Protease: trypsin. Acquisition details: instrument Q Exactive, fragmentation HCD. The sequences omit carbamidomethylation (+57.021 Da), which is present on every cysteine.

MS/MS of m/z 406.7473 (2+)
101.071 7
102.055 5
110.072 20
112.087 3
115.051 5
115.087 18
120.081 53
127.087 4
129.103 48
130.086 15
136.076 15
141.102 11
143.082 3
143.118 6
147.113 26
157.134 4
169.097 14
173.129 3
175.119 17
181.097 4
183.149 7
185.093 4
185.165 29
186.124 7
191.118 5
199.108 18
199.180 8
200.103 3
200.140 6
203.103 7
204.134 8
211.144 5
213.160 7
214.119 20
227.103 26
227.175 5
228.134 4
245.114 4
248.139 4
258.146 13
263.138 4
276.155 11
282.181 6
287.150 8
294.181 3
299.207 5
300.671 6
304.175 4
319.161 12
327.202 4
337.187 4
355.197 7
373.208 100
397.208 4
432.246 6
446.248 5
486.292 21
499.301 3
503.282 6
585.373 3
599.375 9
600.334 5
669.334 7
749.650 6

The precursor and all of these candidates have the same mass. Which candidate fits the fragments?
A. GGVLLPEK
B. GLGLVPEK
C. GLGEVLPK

A. Matches among the b and y ions: 8 for A, 4 for B and 2 for C.

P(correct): 0.99
Ion assignments: 373.208 y3 | 129.103 y1-H2O | 147.113 y1 | 486.292 y4 | 214.119 b3 | 130.086 y1-NH3 | 258.146 y2-H2O | 276.155 y2 | 599.375 y5 | 186.124 a3 | 355.197 y3-H2O | 115.051 b2 | 299.207 a4 | 102.055 E immonium | 327.202 b4